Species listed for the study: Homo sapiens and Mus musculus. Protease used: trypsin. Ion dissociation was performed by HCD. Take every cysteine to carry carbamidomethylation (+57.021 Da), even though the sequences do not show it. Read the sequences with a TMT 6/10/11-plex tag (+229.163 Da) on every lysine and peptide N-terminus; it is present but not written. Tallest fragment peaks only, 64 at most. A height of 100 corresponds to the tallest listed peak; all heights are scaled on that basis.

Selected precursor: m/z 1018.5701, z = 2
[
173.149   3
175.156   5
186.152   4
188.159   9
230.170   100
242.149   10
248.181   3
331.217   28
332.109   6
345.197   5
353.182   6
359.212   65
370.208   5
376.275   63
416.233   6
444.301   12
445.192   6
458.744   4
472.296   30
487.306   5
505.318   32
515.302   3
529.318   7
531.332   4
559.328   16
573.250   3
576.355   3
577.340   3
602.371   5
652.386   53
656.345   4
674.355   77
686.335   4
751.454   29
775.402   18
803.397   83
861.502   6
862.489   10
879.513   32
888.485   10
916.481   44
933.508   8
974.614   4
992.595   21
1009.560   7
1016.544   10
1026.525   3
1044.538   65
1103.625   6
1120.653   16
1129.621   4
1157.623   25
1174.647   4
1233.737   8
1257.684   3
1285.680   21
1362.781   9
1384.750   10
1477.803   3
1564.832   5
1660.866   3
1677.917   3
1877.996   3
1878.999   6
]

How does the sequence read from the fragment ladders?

Converting the precursor at m/z 1018.5701 (2+) to neutral mass gives 2035.126 Da.

The y ions, taken from the C-terminus, build up from water plus a proton (19.018):
y1 376.275: +357.257 = K(+229.16)
y2 505.318: +129.043 = E
y3 652.386: +147.068 = F
y4 751.454: +99.068 = V
y5 879.513: +128.059 = Q
y6 992.595: +113.082 = L/I
y7 1120.653: +128.058 = Q
y8 1233.737: +113.084 = L/I
y9 1362.781: +129.044 = E
y10 1477.803: +115.022 = D
y11 1564.832: +87.029 = S
y12 1677.917: +113.085 = L/I
MH+ - last y ion: 358.22 = E with the terminal +229.16

b-ion ladder, read starting at the N-terminus, from a single proton (1.007):
b1 359.212: +358.205 = E with the terminal +229.16
b2 472.296: +113.084 = L/I
b3 559.328: +87.032 = S
b4 674.355: +115.027 = D
b5 803.397: +129.042 = E
b6 916.481: +113.084 = L/I
b7 1044.538: +128.057 = Q
b8 1157.623: +113.085 = L/I
b9 1285.680: +128.057 = Q
b10 1384.750: +99.070 = V
b12 1660.866: +276.116 = maybe E + F; order not shown
Last b ion to MH+ minus water: 357.26 = K(+229.16)

The peptide comes out as ELSDEIQIQVFEK, calculated mass 2035.124 Da. Telling L from I takes more than these masses.

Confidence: 0.99
Explained peaks:
230.170: whole tag
242.149: int IQ
331.217: a1
332.109: int SDE
359.212: b1
370.208: int QIQ
376.275: y1
444.301: a2
445.192: int LSDE
472.296: b2
487.306: y2-H2O
505.318: y2
531.332: a3
559.328: b3
652.386: y3
656.345: b4-H2O
674.355: b4
751.454: y4
775.402: a5
803.397: b5
861.502: y5-H2O
862.489: y5-NH3
879.513: y5
888.485: a6
916.481: b6
992.595: y6
1009.560: precursor-H2O++
1016.544: a7
1026.525: b7-H2O
1044.538: b7
1103.625: y7-NH3
1120.653: y7
1129.621: a8
1157.623: b8
1233.737: y8
1257.684: a9
1285.680: b9
1362.781: y9
1384.750: b10
1477.803: y10
1564.832: y11
1660.866: b12
1677.917: y12